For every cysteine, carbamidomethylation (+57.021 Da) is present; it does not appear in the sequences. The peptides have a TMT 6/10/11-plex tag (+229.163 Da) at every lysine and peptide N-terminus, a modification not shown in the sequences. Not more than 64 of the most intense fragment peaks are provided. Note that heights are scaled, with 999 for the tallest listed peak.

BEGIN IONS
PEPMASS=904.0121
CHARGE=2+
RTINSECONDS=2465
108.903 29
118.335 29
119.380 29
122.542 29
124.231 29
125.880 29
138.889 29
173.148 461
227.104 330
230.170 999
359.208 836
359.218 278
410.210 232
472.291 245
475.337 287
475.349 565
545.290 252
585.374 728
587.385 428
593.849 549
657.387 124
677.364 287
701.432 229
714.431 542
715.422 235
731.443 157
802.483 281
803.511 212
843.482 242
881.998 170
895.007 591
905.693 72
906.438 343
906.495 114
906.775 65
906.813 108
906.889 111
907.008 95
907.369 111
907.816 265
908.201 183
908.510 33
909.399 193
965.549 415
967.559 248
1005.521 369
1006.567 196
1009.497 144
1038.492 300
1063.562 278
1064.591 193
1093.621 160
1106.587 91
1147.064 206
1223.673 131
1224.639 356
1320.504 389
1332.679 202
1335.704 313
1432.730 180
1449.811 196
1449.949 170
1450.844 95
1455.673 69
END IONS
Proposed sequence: ELIEQYTPEVK [firm]
Mods: only the fixed ones
Calculated mass: 1806.0181 Da
Precursor mass error: -4.7 ppm
Order not fixed by the main ion series: P8-E9, V10-K11
Peak assignments: 230.17 = whole tag, 359.21 = b1+, 472.29 = b2+, 475.35 = y2+, 585.37 = b3+, 701.43 = y4+, 714.43 = b4+, 802.48 = y5+, 895.01 = precursor-H2O++, 965.55 = y6+, 1005.52 = b6+, 1093.62 = y7+, 1106.59 = b7+, 1332.68 = b9+, 1335.70 = y9+

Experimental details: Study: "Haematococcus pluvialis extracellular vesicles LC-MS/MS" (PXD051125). The study profiles the proteins of extracellular vesicles isolated from the culture medium of the microalga Haematococcus pluvialis at three growth stages (green vegetative motile, green nonmotile, red nonmotile cyst), grown under high light and sodium acetate stress. Two biological replicates per stage were TMT-labelled, pooled, and fractionated by HPLC before LC-MS/MS. Recorded for this sample: organism: Haematococcus pluvialis; material: extracellular vesicles from culture medium; treatment: high light (350 µmol/m2/s) and sodium acetate (45 mM) stress; extract: exosome protein extraction kit, tryptic peptides; method: TMT labelling, HPLC fractionation, LC-MS/MS. Proteolysis: trypsin.